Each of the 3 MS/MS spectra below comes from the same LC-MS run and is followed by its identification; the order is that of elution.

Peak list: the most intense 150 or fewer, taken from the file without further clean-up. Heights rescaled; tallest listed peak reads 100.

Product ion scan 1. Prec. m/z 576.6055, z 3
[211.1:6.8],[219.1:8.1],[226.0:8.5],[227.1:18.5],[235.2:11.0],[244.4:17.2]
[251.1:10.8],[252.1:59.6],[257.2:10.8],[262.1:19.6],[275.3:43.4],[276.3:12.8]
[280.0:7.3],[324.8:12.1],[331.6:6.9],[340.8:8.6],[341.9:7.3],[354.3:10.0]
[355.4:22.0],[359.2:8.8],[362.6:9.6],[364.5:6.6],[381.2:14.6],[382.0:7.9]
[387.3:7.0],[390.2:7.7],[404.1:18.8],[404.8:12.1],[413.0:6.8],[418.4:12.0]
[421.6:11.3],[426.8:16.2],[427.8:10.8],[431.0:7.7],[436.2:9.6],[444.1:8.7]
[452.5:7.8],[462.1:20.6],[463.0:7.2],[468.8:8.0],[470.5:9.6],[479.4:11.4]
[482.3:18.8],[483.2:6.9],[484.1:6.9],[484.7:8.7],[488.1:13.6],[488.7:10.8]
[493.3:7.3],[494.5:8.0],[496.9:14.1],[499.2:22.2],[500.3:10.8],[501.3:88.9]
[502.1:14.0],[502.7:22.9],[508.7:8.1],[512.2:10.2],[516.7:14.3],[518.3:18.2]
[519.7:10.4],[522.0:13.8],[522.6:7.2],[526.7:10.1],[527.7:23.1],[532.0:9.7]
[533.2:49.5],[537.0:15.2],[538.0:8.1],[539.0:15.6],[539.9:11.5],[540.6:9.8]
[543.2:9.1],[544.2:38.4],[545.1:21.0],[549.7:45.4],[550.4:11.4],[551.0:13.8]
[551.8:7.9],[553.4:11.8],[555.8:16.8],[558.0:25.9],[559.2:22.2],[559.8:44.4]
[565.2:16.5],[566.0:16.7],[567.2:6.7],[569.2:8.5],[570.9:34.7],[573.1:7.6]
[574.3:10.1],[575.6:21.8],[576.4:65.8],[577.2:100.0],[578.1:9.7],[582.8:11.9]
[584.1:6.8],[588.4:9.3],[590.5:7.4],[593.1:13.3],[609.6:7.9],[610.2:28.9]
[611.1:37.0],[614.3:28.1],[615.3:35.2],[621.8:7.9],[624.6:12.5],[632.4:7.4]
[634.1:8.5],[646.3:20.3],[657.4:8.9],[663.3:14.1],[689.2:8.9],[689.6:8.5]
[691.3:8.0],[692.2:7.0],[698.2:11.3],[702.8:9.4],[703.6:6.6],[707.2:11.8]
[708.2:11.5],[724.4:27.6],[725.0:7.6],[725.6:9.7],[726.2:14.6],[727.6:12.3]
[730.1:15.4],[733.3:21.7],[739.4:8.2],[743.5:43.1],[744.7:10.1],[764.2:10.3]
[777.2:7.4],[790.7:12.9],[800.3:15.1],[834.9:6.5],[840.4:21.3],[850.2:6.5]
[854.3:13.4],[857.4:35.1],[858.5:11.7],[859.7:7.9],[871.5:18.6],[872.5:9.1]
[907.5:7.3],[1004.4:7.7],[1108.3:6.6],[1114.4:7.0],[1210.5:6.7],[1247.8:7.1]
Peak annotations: y2 +KK 275.3, y3 +E 404.1, y4 +P 501.3, y5 +L 614.3, y6 +E 743.5, y7 +N 857.4, y8²⁺ +M(ox) 502.7, y9²⁺ +N 559.8, b2 +NH 252.1, b3 +E 381.2, b5 +TQ 610.2, b6 +N 724.4, b7²⁺ +M(ox) 436.2, b8²⁺ +N 493.3, b9 +E 1114.4, y2-H2O 257.2, y3-NH3 387.3, b6-NH3 707.2, b10-NH3 1210.5, parent-H2O³⁺ 570.9, y4 isotope 502.1, y6 isotope 744.7, y7 isotope 858.5
Match: NHETQNM(ox)NELPEKK
Estimated probability: 99%
Bond coverage: 10 of 13; Peptide ends: one end was not made by the enzyme

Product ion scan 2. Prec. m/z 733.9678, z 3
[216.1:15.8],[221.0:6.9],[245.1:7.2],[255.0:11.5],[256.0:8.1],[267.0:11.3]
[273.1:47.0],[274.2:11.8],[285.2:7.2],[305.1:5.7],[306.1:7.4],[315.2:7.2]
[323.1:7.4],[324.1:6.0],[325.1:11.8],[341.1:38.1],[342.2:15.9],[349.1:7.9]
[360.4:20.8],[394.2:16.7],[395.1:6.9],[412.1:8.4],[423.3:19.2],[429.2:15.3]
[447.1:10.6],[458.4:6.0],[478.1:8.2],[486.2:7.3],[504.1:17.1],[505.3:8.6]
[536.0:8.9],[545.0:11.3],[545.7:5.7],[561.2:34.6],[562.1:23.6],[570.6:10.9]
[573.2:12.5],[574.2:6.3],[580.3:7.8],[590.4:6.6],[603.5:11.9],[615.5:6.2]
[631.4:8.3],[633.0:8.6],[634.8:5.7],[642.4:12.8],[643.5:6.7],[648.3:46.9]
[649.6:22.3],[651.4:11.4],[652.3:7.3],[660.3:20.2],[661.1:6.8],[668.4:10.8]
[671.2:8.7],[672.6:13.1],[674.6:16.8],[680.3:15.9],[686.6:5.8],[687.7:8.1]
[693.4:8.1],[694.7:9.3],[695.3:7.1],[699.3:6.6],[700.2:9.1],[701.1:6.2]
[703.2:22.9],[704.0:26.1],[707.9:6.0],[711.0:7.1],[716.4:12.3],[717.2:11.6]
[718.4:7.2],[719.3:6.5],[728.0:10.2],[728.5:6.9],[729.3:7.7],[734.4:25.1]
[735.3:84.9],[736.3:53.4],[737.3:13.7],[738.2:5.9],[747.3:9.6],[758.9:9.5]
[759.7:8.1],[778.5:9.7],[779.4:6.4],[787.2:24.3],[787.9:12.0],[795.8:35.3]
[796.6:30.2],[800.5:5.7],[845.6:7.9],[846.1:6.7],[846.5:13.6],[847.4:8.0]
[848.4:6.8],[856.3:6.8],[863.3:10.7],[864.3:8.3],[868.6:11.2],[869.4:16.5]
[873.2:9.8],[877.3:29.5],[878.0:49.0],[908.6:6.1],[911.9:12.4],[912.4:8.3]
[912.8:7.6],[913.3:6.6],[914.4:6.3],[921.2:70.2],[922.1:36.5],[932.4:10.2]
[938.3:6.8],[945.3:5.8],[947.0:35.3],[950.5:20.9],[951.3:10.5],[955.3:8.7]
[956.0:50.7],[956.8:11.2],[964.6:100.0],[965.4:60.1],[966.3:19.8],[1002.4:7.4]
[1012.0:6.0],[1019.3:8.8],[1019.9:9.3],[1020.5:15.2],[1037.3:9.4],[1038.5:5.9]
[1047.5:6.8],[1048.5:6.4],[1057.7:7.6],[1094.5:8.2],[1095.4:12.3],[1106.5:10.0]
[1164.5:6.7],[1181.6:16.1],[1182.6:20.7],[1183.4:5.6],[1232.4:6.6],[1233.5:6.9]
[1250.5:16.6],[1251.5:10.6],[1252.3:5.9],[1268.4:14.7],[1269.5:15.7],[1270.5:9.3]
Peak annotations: y3 +GQH 341.1, y4 +Y 504.1, y5 +G 561.2, y6 +S 648.3, y8 +QS 863.3, y9 +S 950.5, y10 +S 1037.3, y11 +G 1094.5, y12 +S 1181.6, y13²⁺ +S 634.8, y14²⁺ +H 703.2, y16²⁺ +GQ 795.8, y18²⁺ +SY 921.2, y19²⁺ +S 964.6, b3 +SGQ 273.1, b5 +SS 447.1, b9 932.4, b11 +SS 1106.5, b13 +GS 1250.5, y3-H2O 323.1, y4-H2O 486.2, y12-NH3 1164.5, b10-NH3 1002.4, b13-NH3 1233.5, a3 245.1, parent-H2O³⁺ 728.0, y9 isotope 951.3, y10 isotope 1038.5, b13 isotope 1251.5
Match: SGQSSYGQHSSGSSQSSGYGQH
Estimated probability: 99%
Bond coverage: 15 of 21; Peptide ends: one end was not made by the enzyme

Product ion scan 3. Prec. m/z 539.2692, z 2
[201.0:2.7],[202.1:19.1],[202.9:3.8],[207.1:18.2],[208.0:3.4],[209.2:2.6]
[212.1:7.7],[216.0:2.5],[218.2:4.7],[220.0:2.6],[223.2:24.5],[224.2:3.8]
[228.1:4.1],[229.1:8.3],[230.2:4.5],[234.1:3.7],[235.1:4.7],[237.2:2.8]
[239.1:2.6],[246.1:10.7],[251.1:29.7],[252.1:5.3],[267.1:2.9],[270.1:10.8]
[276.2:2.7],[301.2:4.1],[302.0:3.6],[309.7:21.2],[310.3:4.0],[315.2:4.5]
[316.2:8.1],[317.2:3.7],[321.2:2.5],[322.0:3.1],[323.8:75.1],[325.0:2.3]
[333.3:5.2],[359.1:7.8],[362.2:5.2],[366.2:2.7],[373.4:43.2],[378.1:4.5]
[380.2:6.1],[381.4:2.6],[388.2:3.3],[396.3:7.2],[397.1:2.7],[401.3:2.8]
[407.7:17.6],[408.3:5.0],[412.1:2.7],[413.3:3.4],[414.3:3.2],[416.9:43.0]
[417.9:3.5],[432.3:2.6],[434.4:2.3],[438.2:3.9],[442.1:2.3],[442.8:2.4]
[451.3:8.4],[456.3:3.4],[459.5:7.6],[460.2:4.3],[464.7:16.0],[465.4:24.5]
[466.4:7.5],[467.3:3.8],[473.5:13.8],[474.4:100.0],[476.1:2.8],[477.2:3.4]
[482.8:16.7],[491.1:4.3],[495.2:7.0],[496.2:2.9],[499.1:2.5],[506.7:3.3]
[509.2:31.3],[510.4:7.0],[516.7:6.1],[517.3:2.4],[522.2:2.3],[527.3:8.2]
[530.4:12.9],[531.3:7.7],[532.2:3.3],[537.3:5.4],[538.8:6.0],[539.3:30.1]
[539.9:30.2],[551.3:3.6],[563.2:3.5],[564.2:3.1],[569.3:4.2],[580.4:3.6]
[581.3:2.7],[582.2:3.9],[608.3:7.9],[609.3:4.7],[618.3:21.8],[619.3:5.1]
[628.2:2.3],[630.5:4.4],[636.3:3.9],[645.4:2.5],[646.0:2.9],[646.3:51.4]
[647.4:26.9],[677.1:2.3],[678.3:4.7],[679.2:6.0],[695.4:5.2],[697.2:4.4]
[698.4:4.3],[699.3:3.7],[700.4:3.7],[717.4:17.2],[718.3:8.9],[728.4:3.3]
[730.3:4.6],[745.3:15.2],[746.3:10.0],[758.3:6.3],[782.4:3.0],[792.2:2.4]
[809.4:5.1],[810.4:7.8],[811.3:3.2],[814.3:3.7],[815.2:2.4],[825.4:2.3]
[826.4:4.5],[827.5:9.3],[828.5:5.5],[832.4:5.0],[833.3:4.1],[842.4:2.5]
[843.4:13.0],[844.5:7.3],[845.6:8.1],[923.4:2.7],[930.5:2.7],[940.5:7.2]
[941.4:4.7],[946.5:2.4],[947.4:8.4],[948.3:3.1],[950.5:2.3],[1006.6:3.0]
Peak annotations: y2 +NL 246.1, y3 +S 333.3, y4 +V 432.3, y5 +H 569.3, y7 +EE 827.5, y8 +L 940.5, b2 +HL 251.1, b3 +E 380.2, b4 +E 509.2, b5 +H 646.3, b5²⁺ 323.8, b6 +V 745.3, b6²⁺ 373.4, b7 +S 832.4, b7²⁺ 416.9, b8 +N 946.5, y2-NH3 229.1, y3-NH3 316.2, a2 223.2, a6 717.4, parent-H2O²⁺ 530.4, b5 isotope 647.4, y7 isotope 828.5, y8 isotope 941.4
Match: HLEEHVSNL
Estimated probability: 99%
Bond coverage: 8 of 8; Peptide ends: one end was not made by the enzyme

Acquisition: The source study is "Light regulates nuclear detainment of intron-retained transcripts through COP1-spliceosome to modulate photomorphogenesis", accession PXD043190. The sample originates from Arabidopsis thaliana. The peptides result from digestion with trypsin. Instrument and fragmentation method: Orbitrap Fusion, HCD. Expect fragment mass errors of up to 0.5 m/z.